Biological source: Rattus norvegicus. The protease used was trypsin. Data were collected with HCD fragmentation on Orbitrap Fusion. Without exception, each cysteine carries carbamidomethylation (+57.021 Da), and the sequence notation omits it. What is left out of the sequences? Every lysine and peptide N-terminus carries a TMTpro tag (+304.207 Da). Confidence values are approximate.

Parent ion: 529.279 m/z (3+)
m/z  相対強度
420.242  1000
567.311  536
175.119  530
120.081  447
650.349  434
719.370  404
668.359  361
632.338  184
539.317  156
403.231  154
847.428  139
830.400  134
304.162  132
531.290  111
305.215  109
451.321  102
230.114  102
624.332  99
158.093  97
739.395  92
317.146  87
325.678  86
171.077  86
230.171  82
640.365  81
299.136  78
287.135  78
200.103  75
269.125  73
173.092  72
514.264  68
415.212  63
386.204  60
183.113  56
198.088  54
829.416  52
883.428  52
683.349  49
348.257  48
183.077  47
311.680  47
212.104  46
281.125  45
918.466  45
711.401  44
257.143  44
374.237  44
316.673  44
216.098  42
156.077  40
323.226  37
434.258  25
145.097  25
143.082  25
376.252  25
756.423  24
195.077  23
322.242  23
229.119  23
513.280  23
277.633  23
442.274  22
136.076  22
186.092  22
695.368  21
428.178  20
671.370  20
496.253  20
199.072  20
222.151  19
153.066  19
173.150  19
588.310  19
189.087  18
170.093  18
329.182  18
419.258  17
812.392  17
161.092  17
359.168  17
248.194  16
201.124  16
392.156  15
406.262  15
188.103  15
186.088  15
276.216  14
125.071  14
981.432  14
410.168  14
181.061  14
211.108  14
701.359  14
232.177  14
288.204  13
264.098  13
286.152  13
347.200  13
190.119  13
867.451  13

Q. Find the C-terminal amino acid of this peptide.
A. Arginine, written R.

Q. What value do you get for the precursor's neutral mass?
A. It comes to 1584.815 Da, via (m/z − 1.00728) × 3.

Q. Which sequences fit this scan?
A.
* DFTAQSTQVER 0.99

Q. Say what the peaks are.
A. b1+ (420.242) | b2+ (567.311) | y1+ (175.119) | immonium F (120.081) | b3-H2O+ (650.349) | y6+ (719.370) | b3+ (668.359) | y5+ (632.338) | a2+ (539.317) | y3+ (403.231) | y7+ (847.428) | y7-NH3+ (830.400) | y2+ (304.162) | y4+ (531.290) | tag ion (305.215) | int. TQ (230.114) | y1-NH3+ (158.093) | b4+ (739.395) | int. QST (317.146) | int. ST-H2O (171.077) | a3+ (640.365) | int. QST-H2O (299.136) | y2-NH3+ (287.135) | int. AQ (200.103) | int. TA (173.092) | y4-NH3+ (514.264) | y7-H2O++ (415.212) | y3-NH3+ (386.204) | int. QS-H2O (198.088) | y7-H2O+ (829.416) | int. TQ-H2O (212.104) | y8+ (918.466) | a4+ (711.401) | y4-H2O++ (257.143) | y5++ (316.673) | int. QS (216.098) | int. TA-CO (145.097) | int. VE (229.119) | y4-H2O+ (513.280) | int. ST (189.087) | int. TQV (329.182) | int. ST-CO (161.092) | int. VE-CO (201.124) | int. QS-CO (188.103) | int. VE-H2O (211.108) | y6-H2O+ (701.359) | y2-H2O+ (286.152) | b5+ (867.451)

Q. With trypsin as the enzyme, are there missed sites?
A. Zero missed sites.

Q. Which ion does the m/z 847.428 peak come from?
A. What appears at m/z 847.428 is y7+, namely the last 7 residues (QSTQVER), charge 1+.

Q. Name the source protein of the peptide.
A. Spectrin repeat containing nuclear envelope protein 1 (Syne1, A0ABK0LEP2), residues 2289 to 2299.